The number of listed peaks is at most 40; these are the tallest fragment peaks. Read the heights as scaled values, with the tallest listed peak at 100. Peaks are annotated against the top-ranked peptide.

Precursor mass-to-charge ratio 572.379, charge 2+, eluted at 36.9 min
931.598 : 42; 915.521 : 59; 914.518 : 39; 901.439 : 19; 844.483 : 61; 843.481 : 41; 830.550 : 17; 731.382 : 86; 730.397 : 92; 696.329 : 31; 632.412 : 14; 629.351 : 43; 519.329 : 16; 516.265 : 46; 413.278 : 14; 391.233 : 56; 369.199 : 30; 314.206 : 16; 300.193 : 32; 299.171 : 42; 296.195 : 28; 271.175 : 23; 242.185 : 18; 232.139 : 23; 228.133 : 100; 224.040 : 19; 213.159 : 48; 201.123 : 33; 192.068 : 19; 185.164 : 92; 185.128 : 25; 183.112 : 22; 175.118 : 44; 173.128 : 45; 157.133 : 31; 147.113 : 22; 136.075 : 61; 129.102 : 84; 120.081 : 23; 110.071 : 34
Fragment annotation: y1+ (147.113) | y3+ (391.233) | y4+ (519.329) | y5+ (632.412) | y7+ (830.550) | y8+ (931.598) | b2+ (213.159) | b3+ (314.206) | b4+ (413.278) | y1-H2O+ (129.102) | b3-H2O+ (296.195) | a2+ (185.164) | internal VTV (300.193) | imm(F) (120.081)
Matches:
#1 LVTVVIKPFK, probability 99%
Modified residues: none | Elemental formula: C57H98N12O12 | Theoretical neutral mass: 1142.7427 Da | Intensity explained: 32% | Bond coverage: 7 of 9 | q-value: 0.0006 | Residues whose order the peaks leave open: L1-V2, P8-F9
Another precursor seems to contribute: AGVALTLFHGR, 2+, precursor 571.33. Ions: y1+ (175.118) | b3+ (228.133) | y2+ (232.139) | b4+ (299.171) | y3+ (369.199) | y4+ (516.265) | y5+ (629.351) | y6+ (730.397) | y7+ (843.481) | y8+ (914.518)

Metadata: The proteins underwent trypsin digestion. Data were collected on Q Exactive HF.